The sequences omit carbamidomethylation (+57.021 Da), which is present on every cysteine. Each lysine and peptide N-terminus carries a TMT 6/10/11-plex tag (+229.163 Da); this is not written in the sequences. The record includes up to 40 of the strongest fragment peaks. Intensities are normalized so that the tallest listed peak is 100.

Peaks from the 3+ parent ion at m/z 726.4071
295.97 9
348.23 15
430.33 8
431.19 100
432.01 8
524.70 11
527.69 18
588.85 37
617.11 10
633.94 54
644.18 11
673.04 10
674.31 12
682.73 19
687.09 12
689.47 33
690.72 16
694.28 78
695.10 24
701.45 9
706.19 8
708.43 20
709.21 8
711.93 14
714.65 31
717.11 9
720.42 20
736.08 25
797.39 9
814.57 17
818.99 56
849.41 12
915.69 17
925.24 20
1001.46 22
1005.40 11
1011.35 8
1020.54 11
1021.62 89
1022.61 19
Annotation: [(689.47, "y_4"), (1001.46, "y_8"), (633.94, "y_10²⁺"), (682.73, "y_11²⁺"), (814.57, "b_5"), (588.85, "b_8²⁺"), (694.28, "b_11²⁺"), (736.08, "b_12-H2O²⁺")]
Match: RVSLEPHQGPGTPESK 90%
Modified residues: only the fixed ones; Molecular formula: C89[13C]8H159N25[15N]2O29; Precursor mass error: -0.5 ppm; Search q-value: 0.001; Taxon: Homo sapiens

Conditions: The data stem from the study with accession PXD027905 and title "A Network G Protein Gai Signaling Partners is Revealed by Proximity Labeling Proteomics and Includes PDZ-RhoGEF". Sampled organism(s): Homo sapiens. The proteins were cleaved with trypsin. Acquired on Orbitrap Fusion with CID. Fragment masses are of low resolution, good to about 0.5 m/z.